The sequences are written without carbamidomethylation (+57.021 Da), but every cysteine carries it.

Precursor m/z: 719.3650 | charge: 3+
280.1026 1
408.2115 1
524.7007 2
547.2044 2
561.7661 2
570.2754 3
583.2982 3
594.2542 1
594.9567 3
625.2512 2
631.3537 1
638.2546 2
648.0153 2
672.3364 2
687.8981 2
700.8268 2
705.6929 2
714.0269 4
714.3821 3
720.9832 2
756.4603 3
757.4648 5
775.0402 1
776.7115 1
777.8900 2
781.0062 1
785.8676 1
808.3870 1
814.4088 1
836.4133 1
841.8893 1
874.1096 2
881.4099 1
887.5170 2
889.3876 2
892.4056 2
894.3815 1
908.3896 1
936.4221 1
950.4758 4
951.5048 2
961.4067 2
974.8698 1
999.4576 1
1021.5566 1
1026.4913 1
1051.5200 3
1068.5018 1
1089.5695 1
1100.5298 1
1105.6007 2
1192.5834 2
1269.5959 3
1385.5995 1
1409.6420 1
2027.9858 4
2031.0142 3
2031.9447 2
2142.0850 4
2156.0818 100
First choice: KENVDNLHTSMMPLATNLK (likely)
Measured neutral mass: 2155.073 Da
Annotation: y12²⁺ 672.3364 | b12²⁺ 700.8268 | y7 756.4603 | y8 887.5170 | b8 950.4758 | b9 1051.5200 | b11 1269.5959 | y18 2027.9858 | precursor 2156.0818

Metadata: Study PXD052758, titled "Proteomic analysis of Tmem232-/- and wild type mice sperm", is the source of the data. The sample comes from Mus musculus. Sample conditions: material: sperm from caudal epididymis; time: 8 weeks old; multiplexed genotypes: Tmem232 knockout and wild type. Protein cleavage by trypsin. Mass spectrometer: timsTOF Pro. Where isotope peaks gave a fragment's charge, it was converted to its singly charged m/z.